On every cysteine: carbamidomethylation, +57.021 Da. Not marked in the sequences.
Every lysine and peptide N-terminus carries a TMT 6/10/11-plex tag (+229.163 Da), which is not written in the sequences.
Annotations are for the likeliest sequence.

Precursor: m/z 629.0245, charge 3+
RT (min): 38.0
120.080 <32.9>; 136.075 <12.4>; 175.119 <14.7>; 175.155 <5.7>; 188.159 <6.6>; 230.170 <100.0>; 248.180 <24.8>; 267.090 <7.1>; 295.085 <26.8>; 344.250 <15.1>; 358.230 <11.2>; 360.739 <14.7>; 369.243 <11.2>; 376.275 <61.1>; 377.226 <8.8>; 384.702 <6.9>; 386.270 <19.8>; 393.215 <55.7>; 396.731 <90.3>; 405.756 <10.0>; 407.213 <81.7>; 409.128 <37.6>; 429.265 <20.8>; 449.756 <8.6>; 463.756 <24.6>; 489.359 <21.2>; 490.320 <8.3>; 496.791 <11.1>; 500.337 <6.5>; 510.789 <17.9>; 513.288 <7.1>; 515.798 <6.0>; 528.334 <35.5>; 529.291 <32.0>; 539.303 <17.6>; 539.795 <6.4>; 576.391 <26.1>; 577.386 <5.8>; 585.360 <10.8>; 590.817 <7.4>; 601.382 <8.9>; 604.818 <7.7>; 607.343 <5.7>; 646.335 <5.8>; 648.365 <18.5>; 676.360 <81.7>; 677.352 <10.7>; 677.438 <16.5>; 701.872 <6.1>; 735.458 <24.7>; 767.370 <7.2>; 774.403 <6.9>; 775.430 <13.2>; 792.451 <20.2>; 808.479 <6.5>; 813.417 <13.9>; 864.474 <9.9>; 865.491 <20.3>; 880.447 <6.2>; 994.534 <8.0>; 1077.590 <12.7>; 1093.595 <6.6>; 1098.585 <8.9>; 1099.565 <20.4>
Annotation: 376.275 y1; 489.359 y2; 576.391 y3; 808.479 y5; 865.491 y6; 994.534 y7; 1093.595 y8; 701.872 y11^2+; 386.270 b1; 677.438 b4; 792.451 b5; 396.731 b5^2+; 510.789 b7^2+; 1077.590 b8; 539.303 b8^2+; 604.818 b9^2+; 775.430 b5-NH3; 646.335 b10-H2O^2+; 230.170 intact tag
Top hit: RPPPDVEGMTSLK (secure)
Modifications: only the fixed ones; Calculated mass: 1884.0545 Da; Precursor error: -1.5 ppm; Explained intensity: 37%; Bonds covered: 11 of 12; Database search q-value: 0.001; Protein: Serine/arginine-rich splicing factor 2 (SRSF2, Q01130); Protein's organism: Homo sapiens; Observed mass: 1884.052 Da; Termini: one end was not made by the enzyme; Residues whose order the peaks leave open: none

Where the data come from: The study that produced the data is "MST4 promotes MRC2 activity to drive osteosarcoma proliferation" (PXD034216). Sample species: Homo sapiens. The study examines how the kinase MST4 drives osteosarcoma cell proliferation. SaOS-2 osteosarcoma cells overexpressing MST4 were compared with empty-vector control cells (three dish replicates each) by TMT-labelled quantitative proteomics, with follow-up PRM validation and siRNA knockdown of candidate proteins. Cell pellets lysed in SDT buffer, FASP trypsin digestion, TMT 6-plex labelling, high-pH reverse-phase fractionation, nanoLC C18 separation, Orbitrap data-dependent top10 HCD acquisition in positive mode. Experimental condition: strain: SaOS-2; material: osteosarcoma cells; tmt mix: MST4 overexpression and empty vector control, three replicates each. Protease for the digest: trypsin. Measured on Orbitrap Fusion (HCD).